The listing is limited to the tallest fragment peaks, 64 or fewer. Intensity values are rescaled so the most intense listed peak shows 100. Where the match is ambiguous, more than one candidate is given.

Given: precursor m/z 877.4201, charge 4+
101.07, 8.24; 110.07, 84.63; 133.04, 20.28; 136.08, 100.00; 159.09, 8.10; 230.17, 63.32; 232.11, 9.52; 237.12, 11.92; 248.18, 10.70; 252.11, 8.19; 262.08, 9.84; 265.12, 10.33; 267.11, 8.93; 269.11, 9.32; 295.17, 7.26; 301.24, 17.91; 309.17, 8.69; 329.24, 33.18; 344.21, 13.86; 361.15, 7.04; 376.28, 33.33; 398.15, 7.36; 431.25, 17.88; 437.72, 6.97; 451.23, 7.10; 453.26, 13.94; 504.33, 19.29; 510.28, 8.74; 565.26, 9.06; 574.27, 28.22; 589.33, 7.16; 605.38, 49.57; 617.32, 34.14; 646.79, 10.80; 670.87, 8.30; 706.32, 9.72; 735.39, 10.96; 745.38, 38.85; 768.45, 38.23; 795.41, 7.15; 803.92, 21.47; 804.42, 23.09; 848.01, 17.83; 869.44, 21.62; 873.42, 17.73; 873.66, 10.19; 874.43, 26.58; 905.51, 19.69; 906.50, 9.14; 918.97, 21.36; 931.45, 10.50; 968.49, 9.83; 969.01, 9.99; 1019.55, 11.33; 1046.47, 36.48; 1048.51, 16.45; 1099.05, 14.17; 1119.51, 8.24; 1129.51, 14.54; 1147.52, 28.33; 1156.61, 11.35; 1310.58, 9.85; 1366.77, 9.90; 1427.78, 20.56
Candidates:
1. [TMT6plex]-NSWQEGDTYTC[Carbamidomethyl]VVMHEALHNHYTQK[TMT6plex] - near certain
PTMs: a TMT 6/10/11-plex tag on the N-terminus, carbamidomethylation on C11 and a TMT 6/10/11-plex tag on K25; Calculated monoisotopic mass: 3505.6549 Da; Share of listed intensity explained: 75%; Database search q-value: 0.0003
Peak assignments: 101.07 [Q immonium], 110.07 [H immonium], 133.04 [C(cam) immonium], 136.08 [Y immonium], 159.09 [W immonium], 230.17 [whole tag], 237.12 [TY-CO internal], 252.11 [HN internal], 262.08 [TC[Carbamidomethyl] internal], 265.12 [TY internal], 267.11 [HE internal], 269.11 [MH internal], 344.21 [b1], 361.15 [TC[Carbamidomethyl]V internal], 376.28 [y1], 398.15 [MHE internal], 431.25 [b2], 451.23 [HEAL internal], 453.26 [y5^2], 504.33 [y2], 510.28 [y6^2], 589.33 [a3], 605.38 [y3], 617.32 [b3], 670.87 [y9^2], 735.39 [y10^2], 745.38 [b4], 768.45 [y4], 795.41 [y11-NH3^2], 803.92 [y11^2], 804.42 [y11^2+i], 869.44 [y12^2], 874.43 [b5], 918.97 [y13^2], 931.45 [b6], 1019.55 [y6], 1046.47 [b7], 1099.05 [y16^2], 1129.51 [b8-H2O], 1147.52 [b8], 1156.61 [y7], 1310.58 [b9]

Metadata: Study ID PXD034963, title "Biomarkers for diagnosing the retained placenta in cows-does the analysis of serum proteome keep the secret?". Species sampled: Bos taurus. Conditions of this sample: material: serum; time: 12-24 h after calving; mixed groups: retained placenta and physiologic puerperium samples plus pooled internal standard. Protease used: trypsin. Instrument | Q Exactive.